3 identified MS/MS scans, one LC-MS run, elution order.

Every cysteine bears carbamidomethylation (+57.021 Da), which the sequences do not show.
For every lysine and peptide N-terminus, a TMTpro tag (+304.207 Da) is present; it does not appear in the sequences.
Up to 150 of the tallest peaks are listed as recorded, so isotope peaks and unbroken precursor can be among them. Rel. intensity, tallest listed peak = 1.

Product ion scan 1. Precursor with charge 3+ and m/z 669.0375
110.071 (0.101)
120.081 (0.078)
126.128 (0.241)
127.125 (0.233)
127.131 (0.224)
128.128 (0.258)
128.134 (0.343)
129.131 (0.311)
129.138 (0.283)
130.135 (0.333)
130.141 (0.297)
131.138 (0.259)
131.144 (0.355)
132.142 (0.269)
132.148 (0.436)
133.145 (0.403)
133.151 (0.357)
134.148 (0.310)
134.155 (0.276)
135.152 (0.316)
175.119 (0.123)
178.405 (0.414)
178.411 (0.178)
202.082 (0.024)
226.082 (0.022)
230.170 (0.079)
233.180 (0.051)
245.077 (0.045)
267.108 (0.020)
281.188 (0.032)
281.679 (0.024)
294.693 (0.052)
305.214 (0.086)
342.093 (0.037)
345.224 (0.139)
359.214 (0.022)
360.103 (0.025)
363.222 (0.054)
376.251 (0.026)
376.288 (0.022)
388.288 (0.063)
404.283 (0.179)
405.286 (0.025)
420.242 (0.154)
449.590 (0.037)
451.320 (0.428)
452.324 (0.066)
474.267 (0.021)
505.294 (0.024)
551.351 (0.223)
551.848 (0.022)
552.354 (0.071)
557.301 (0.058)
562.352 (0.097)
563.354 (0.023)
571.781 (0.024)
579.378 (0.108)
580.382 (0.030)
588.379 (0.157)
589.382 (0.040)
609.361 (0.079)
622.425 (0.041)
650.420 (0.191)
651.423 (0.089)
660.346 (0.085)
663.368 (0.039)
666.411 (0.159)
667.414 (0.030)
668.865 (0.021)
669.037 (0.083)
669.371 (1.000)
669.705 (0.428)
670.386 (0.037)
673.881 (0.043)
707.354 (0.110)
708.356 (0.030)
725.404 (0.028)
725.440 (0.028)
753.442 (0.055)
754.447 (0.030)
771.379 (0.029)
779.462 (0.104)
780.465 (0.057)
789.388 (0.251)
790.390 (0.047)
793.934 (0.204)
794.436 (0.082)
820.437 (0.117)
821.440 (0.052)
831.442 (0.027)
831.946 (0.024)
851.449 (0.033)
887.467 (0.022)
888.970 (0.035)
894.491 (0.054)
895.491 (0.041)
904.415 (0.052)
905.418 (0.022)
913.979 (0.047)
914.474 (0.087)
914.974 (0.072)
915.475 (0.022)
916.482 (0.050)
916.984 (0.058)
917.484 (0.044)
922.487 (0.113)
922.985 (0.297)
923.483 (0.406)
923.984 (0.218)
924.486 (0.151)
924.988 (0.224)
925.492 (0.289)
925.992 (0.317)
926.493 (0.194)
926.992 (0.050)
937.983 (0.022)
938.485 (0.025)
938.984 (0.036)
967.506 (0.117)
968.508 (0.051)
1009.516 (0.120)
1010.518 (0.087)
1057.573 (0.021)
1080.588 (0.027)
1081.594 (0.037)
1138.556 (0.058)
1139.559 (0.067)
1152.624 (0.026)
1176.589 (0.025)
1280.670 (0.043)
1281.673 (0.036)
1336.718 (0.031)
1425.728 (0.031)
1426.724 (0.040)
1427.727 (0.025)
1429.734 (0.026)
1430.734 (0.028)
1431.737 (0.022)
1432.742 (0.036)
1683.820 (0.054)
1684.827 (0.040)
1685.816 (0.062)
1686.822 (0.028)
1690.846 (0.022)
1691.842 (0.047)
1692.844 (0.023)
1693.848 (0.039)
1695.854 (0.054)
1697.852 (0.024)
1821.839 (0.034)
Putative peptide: AESDLFLAEHHK
Certainty: 0.99
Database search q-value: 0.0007; From protein: Lipopolysaccharide-responsive and beige-like anchor protein (LRBA, P50851); Precursor neutral mass: 2004.091 Da
Peaks accounted for: 451.320 y1, 588.379 y2, 294.693 y2++, 725.440 y3, 363.222 y3++, 376.251 b1, 505.294 b2, 707.354 b4, 820.437 b5, 967.506 b6, 1080.588 b7, 1280.670 b9, 663.368 p-NH3+++, 669.037 p+++, 110.071 immonium H, 120.081 immonium F, 305.214 tag ion, 126.128 tag reporter, 127.125 tag reporter, 127.131 tag reporter, 128.128 tag reporter, 128.134 tag reporter, 129.131 tag reporter, 129.138 tag reporter, 130.135 tag reporter, 130.141 tag reporter, 131.138 tag reporter, 131.144 tag reporter, 132.142 tag reporter, 132.148 tag reporter, 133.145 tag reporter, 133.151 tag reporter, 134.148 tag reporter, 134.155 tag reporter, 135.152 tag reporter, 452.324 y1 isotope, 589.382 y2 isotope, 708.356 b4 isotope, 821.440 b5 isotope, 968.508 b6 isotope, 1281.673 b9 isotope

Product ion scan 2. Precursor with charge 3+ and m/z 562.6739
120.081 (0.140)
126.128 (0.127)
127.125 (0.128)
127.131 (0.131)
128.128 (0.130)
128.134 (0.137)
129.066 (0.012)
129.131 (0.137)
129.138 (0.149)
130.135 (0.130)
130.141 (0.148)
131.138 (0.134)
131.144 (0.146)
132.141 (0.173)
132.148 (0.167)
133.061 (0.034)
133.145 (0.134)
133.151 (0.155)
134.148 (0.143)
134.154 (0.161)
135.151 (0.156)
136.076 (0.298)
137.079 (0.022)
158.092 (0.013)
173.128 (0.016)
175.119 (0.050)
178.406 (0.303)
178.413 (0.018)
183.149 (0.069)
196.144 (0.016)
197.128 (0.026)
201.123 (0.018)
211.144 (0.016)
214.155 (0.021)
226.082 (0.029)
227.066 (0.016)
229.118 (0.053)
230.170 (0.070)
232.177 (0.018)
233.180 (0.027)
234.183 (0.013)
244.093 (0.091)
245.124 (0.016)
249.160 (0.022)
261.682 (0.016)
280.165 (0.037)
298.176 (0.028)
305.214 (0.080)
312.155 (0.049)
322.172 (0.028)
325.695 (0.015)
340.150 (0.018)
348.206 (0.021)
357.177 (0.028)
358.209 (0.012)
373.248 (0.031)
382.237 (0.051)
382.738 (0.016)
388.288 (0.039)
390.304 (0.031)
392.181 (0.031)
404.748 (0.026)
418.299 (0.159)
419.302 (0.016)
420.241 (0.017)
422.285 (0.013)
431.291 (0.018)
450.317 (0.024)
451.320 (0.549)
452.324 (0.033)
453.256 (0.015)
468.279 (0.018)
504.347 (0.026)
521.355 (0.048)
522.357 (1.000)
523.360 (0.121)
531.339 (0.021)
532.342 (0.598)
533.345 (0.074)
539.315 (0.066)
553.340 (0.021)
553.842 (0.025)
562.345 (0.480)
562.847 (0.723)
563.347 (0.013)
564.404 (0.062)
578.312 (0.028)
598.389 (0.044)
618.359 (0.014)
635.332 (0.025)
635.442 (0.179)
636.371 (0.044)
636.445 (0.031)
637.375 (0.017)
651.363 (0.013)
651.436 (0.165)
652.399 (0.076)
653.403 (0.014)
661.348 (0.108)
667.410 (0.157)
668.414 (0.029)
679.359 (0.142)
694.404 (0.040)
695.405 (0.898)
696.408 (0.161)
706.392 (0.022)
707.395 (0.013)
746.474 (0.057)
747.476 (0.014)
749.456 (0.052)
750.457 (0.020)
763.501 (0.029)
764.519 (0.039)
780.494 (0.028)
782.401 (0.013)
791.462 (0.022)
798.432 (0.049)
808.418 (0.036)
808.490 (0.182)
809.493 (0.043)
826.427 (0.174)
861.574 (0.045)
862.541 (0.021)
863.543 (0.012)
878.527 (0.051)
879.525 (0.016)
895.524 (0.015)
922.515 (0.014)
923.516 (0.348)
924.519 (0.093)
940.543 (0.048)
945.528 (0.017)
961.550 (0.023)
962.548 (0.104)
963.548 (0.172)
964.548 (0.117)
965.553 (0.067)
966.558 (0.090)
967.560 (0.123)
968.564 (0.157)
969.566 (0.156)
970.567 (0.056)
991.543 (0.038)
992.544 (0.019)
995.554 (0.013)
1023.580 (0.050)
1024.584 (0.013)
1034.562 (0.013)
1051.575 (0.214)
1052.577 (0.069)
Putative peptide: LNYLDQIAK
Certainty: 0.99
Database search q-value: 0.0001; Precursor neutral mass: 1685.000 Da
Peaks accounted for: 451.320 y1, 522.357 y2, 261.682 y2++, 635.442 y3, 763.501 y4, 878.527 y5, 418.299 b1, 532.342 b2, 695.405 b3, 808.490 b4, 923.516 b5, 1051.575 b6, 746.474 y4-NH3, 791.462 b4-NH3, 390.304 a1, 504.347 a2, 667.410 a3, 780.494 a4, 895.524 a5, 1023.580 a6, 201.123 internal LD-CO, 229.118 internal LD, 244.093 internal DQ, 357.177 internal LDQ, 392.181 internal YLD, 136.076 immonium Y, 305.214 tag ion, 126.128 tag reporter, 127.125 tag reporter, 127.131 tag reporter, 128.128 tag reporter, 128.134 tag reporter, 129.131 tag reporter, 129.138 tag reporter, 130.135 tag reporter, 130.141 tag reporter, 131.138 tag reporter, 131.144 tag reporter, 132.141 tag reporter, 132.148 tag reporter, 133.145 tag reporter, 133.151 tag reporter, 134.148 tag reporter, 134.154 tag reporter, 135.151 tag reporter, 137.079 immonium Y isotope, 419.302 b1 isotope, 452.324 y1 isotope, 523.360 y2 isotope, 533.345 b2 isotope, 636.445 y3 isotope, 668.414 a3 isotope, 696.408 b3 isotope, 747.476 y4-NH3 isotope, 809.493 b4 isotope, 879.525 y5 isotope, 924.519 b5 isotope, 1024.584 a6 isotope, 1052.577 b6 isotope

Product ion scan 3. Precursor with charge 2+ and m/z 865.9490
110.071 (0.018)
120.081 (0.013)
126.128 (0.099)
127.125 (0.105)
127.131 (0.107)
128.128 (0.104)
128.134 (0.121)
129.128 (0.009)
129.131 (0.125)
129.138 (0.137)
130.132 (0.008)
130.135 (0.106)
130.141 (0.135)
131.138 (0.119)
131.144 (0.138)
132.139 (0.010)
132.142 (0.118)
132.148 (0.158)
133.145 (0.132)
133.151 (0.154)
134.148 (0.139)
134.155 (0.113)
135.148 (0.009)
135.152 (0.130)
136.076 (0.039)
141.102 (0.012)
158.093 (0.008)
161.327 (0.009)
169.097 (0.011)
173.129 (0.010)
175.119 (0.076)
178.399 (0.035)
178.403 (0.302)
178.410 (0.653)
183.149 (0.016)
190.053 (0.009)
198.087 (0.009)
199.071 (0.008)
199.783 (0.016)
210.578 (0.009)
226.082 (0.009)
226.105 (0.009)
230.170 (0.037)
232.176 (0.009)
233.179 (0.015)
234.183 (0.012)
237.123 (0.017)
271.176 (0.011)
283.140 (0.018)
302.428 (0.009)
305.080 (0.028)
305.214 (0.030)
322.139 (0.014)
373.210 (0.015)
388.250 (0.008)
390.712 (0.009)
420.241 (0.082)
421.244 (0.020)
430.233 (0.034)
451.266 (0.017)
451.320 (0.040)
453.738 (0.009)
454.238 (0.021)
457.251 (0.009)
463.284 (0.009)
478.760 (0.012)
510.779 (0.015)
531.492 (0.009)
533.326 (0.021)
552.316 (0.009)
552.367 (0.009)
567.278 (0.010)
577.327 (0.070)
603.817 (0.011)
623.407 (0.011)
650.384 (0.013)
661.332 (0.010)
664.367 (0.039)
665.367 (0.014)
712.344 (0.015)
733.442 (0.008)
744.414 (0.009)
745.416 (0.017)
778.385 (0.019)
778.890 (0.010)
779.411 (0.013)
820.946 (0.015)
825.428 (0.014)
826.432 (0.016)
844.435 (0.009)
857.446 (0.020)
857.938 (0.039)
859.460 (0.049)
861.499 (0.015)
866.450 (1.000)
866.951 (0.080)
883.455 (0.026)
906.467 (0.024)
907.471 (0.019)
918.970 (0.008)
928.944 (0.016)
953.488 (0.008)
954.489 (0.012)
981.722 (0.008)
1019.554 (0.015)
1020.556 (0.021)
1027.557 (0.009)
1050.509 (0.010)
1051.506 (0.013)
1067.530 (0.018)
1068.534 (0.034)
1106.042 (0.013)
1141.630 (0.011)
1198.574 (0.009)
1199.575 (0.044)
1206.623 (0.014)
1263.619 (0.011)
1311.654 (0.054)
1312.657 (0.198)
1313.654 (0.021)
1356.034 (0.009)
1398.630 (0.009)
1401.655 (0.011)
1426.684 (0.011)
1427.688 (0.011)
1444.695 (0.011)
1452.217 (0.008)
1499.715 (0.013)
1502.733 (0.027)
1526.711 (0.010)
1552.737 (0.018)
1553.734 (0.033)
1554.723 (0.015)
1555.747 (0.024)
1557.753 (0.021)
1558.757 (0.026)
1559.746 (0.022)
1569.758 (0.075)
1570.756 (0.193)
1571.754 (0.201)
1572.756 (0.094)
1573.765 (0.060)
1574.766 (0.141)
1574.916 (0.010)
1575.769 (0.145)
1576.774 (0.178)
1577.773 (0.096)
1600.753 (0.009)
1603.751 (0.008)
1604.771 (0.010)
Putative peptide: DLMNQLCTYIR
Certainty: 0.90
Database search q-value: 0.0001; From protein: RNA N(6)-adenosine-methyltransferase METTL16 (METTL16, Q86W50); Precursor neutral mass: 1729.883 Da
Peaks accounted for: 175.119 y1, 451.266 y3, 552.316 y4, 712.344 y5, 825.428 y6, 953.488 y7, 1067.530 y8, 1198.574 y9, 1311.654 y10, 420.241 b1, 533.326 b2, 664.367 b3, 906.467 b5, 1019.554 b6, 158.093 y1-NH3, 271.176 y2-NH3, 1050.509 y8-NH3, 136.076 immonium Y, 305.214 tag ion, 126.128 tag reporter, 127.125 tag reporter, 127.131 tag reporter, 128.128 tag reporter, 128.134 tag reporter, 129.128 tag reporter, 129.131 tag reporter, 129.138 tag reporter, 130.132 tag reporter, 130.135 tag reporter, 130.141 tag reporter, 131.138 tag reporter, 131.144 tag reporter, 132.139 tag reporter, 132.142 tag reporter, 132.148 tag reporter, 133.145 tag reporter, 133.151 tag reporter, 134.148 tag reporter, 134.155 tag reporter, 135.148 tag reporter, 135.152 tag reporter, 421.244 b1 isotope, 665.367 b3 isotope, 907.471 b5 isotope, 1051.506 y8-NH3 isotope

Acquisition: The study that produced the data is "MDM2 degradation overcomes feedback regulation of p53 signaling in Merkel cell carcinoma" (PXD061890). Derived from Homo sapiens. The study tests whether degrading MDM2 (KTX-049, KT-253) activates p53 more potently than inhibiting it (DS-3032) in Merkel cell carcinoma. In this dataset, virus-positive MCC cell lines MKL-1 and WaGa were treated in triplicate with DMSO, KTX-049 or DS-3032 for 1 or 24 h. Their proteomes were profiled by TMT multiplexing, with each run being one fraction of a cell-line plex. Protease: trypsin. Fragmentation was carried out by HCD, with Orbitrap Fusion Lumos as the instrument.